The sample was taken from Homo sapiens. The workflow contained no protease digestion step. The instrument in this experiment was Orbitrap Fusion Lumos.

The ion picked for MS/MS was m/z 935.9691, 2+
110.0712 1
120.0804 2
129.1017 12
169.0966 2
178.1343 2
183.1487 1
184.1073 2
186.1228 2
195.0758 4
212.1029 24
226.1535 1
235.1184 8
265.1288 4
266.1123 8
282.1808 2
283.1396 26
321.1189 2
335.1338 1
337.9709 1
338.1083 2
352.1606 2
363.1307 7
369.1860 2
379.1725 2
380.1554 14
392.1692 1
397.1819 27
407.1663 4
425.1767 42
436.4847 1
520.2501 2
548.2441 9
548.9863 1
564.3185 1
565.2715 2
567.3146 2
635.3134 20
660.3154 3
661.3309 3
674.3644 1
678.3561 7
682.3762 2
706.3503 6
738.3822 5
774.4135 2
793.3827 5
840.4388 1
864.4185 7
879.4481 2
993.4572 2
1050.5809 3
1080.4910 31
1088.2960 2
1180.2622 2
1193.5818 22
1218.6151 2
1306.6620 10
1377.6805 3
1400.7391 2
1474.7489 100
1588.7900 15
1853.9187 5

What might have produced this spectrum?
NPANPAILSEASAPIPHDG
Confidence: 0.99
Competing matches: none found

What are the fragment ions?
{"y4": 425.1767, "y6": 635.3134, "y7": 706.3503, "y8": 793.3827, "y9": 864.4185, "y10": 993.4572, "y11": 1080.4910, "y12": 1193.5818, "y13": 1306.6620, "y15": 1474.7489, "y16": 1588.7900, "b2": 212.1029, "b3": 283.1396, "b4": 397.1819, "b6": 565.2715, "b7": 678.3561, "y4-H2O": 407.1663, "y5-H2O": 520.2501, "b2-NH3": 195.0758, "b3-H2O": 265.1288, "b3-NH3": 266.1123, "b4-H2O": 379.1725, "b4-NH3": 380.1554, "b6-NH3": 548.2441, "b7-NH3": 661.3309, "b8-NH3": 774.4135, "b13-H2O": 1218.6151, "a2": 184.1073, "a4": 369.1860, "int PA": 169.0966, "int PH": 235.1184, "int PAI": 282.1808, "H immonium": 110.0712}